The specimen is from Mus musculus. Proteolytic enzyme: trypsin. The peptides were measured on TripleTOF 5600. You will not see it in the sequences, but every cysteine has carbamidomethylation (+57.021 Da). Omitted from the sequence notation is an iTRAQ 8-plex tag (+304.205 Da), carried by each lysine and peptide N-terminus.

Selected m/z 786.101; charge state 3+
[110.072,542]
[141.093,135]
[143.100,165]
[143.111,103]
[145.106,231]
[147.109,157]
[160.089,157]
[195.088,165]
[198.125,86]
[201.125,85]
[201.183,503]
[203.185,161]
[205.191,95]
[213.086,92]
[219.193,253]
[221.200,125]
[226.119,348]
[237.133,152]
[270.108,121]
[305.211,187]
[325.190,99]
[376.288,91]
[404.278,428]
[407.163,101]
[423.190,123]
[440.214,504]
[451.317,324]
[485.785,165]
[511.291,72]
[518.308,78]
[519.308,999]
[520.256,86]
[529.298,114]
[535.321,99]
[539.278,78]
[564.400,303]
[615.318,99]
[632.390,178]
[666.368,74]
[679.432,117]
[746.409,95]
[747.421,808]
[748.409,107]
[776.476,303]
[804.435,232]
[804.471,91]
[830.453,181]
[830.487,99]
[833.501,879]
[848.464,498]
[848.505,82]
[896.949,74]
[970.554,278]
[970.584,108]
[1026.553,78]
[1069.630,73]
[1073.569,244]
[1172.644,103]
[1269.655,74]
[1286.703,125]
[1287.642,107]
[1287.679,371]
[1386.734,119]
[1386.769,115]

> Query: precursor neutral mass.
2355.281 Da, found by subtracting 1.00728 from the m/z and multiplying the difference by 3.

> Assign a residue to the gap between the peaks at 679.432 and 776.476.
Here the gap is 97.044, a match for proline (P) with its residue mass of 97.053.

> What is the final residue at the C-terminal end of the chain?
Lysine (K).

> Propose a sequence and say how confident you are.
VDIDTPQVDVHGPDLK
Match confidence: confident

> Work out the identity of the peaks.
519.308 -> b2; 833.501 -> y5; 747.421 -> b4; 110.072 -> H immonium; 440.214 -> PQVD internal; 848.464 -> b5; 404.278 -> b1; 1287.679 -> b9; 226.119 -> PQ internal; 451.317 -> y1; 564.400 -> y2; 776.476 -> y4; 970.554 -> y6; 1073.569 -> b7; 305.211 -> cleaved tag; 830.453 -> b5-H2O; 632.390 -> b3; 195.088 -> HG internal; 485.785 -> y6++; 237.133 -> VH internal; 270.108 -> GPD internal; 1386.734 -> b10; 679.432 -> y3; 1172.644 -> b8; 407.163 -> HGPD internal; 535.321 -> y7++; 746.409 -> y11-NH3++; 213.086 -> PD internal; 376.288 -> a1; 198.125 -> PQ-CO internal; 539.278 -> PQVDV internal; 1269.655 -> b9-H2O; 896.949 -> b14++; 1069.630 -> y7

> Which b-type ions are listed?
b1, b2, b3, b4, b5, b7, b8, b9, b10 and b14.

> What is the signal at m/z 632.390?
The signal at m/z 632.390 corresponds to b3, namely the first 3 residues (VDI), charge 1+.

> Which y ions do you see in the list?
y1, y2, y3, y4, y5, y6 and y7.